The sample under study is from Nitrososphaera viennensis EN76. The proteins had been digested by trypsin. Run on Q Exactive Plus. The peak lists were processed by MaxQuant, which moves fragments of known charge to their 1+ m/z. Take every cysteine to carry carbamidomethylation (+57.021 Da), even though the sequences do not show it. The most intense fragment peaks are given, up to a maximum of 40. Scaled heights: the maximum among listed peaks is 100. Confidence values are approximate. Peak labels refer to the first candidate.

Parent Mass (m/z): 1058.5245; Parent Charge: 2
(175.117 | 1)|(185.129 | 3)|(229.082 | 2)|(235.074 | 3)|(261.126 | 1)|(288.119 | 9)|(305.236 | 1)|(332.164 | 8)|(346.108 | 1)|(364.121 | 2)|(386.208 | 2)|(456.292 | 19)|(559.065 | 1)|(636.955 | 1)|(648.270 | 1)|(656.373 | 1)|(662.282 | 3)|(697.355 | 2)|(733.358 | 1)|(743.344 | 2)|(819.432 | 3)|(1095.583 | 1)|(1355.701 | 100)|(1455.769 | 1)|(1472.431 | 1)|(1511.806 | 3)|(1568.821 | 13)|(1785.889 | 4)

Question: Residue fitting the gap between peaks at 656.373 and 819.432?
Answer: Here the gap is 163.059, a match for tyrosine (Y) with its residue mass of 163.063.

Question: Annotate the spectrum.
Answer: y1+ = 175.117 | b2+ = 185.129 | internal-M(ox)S = 235.074 | internal-IM(ox) = 261.126 | b3+ = 332.164 | y4+ = 456.292 | y6+ = 656.373 | b7+ = 662.282 | b8-CH4SO+ = 697.355 | b8-H2O+ = 743.344 | y7+ = 819.432 | y9+ = 1095.583 | y11+ = 1355.701 | y14+ = 1568.821

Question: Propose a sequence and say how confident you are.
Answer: AIM(ox)SEGGVPYYLYAEPAIR
Match confidence: near certain, 99%